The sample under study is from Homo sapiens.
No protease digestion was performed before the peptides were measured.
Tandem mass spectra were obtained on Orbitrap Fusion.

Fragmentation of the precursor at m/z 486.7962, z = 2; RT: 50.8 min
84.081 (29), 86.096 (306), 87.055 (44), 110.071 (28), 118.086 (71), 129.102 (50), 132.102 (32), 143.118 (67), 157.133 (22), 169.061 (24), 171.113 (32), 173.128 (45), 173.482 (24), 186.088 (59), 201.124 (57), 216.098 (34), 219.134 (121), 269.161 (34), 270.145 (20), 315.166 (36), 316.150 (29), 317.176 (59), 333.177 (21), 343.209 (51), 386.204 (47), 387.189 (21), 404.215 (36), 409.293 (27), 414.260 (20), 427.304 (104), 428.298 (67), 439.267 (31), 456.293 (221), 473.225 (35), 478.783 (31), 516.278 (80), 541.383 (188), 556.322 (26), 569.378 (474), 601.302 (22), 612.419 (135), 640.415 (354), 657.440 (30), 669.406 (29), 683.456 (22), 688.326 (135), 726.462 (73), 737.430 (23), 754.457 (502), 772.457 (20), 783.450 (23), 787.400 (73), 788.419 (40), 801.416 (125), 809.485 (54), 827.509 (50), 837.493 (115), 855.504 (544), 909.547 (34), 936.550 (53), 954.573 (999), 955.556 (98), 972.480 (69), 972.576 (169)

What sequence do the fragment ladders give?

Precursor m/z = 486.7962, charge = 2+, neutral mass = 971.578 Da.

With water plus a proton (19.018) as the starting point, the y ladder from the C-terminus reads:
y1 118.086: +99.068 = V
y2 219.134: +101.048 = T
y3 333.177: +114.043 = N
y4 404.215: +71.038 = A
MH+ exceeds the last y ion by 568.37, corresponding to a gap (residues unknown)

Starting from a proton (1.007), the b series reads from the N-terminus:
b? 343.209: +342.202 = a gap (residues unknown)
b? 456.293: +113.084 = L/I
b? 569.378: +113.085 = L/I
b? 640.415: +71.037 = A
b? 754.457: +114.042 = N
b? 855.504: +101.047 = T
Gap between the last b ion and the whole peptide (MH+, less water): 99.07 = V

The steps fix [342.202 Da]LLANTV, where a mass stands for residues that they leave open. Read L as L or I.

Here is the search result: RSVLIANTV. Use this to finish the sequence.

Gap 342.202 -> RSV (342.202)
Peptide mass: 971.576 Da (calculated).

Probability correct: 0.99
Ions assigned: 86.096 immonium L/I | 87.055 immonium N | 118.086 y1 | 186.088 AN internal | 201.124 y2-H2O | 216.098 NT internal | 219.134 y2 | 315.166 y3-H2O | 316.150 y3-NH3 | 333.177 y3 | 343.209 b3 | 386.204 y4-H2O | 387.189 y4-NH3 | 404.215 y4 | 428.298 a4 | 439.267 b4-NH3 | 456.293 b4 | 541.383 a5 | 569.378 b5 | 612.419 a6 | 640.415 b6 | 726.462 a7 | 737.430 b7-NH3 | 754.457 b7 | 827.509 a8 | 837.493 b8-H2O | 855.504 b8